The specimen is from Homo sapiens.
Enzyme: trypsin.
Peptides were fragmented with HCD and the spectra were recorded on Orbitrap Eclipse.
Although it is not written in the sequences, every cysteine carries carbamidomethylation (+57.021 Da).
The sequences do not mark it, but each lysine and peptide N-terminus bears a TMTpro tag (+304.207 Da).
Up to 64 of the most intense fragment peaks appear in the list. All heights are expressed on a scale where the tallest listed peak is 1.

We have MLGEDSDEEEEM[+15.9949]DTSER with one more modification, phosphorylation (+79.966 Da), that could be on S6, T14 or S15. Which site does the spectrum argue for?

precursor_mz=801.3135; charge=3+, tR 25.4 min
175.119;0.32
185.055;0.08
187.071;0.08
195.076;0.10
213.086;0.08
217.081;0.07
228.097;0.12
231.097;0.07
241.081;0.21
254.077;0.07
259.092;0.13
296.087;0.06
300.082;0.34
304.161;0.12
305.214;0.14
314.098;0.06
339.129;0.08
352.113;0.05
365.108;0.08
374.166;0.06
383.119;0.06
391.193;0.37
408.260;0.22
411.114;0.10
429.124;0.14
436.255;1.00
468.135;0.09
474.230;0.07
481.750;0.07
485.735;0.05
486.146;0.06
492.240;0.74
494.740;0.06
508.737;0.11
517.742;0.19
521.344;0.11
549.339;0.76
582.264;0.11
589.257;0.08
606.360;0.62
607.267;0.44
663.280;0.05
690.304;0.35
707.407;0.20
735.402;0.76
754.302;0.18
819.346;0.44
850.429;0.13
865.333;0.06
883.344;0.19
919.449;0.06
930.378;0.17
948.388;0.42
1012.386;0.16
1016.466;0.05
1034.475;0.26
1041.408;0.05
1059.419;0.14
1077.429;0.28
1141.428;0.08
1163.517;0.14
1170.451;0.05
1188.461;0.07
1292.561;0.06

There is a fit between y4 at 492.240, y5 at 607.267 and y7 at 883.344 and S6, and none between y4 at 492.240, y5 at 607.267 and y7 at 883.344 and T14. Evidence: y3 at 391.193, y4 at 492.240 and y5 at 607.267. Fits S6. Does not fit S15. Result: site S6, MLGEDS[+79.9663]DEEEEM[+15.9949]DTSER.

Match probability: 99%
Identified fragments: 175.119: y1 +R, 304.161: y2 +E, 391.193: y3 +S, 492.240: y4 +T, 607.267: y5 +D, 754.302: y6 +M[+15.9949], 883.344: y7 +E, 1012.386: y8 +E, 1141.428: y9 +E, 436.255: b1 +M, 549.339: b2 +L, 606.360: b3 +G, 735.402: b4 +E, 850.429: b5 +D, 374.166: y3-NH3, 474.230: y4-H2O, 589.257: y5-H2O, 690.304: y6-CH4SO, 819.346: y7-CH4SO, 865.333: y7-H2O, 948.388: y8-CH4SO, 1077.429: y9-CH4SO, 919.449: b6-H3PO4, 1034.475: b7-H3PO4, 1163.517: b8-H3PO4, 1292.561: b9-H3PO4, 408.260: a1, 521.344: a2, 707.407: a4, 187.071: int GE, 217.081: int DT, 231.097: int EE-CO, 241.081: int EE-H2O, 259.092: int EE, 305.214: tag ion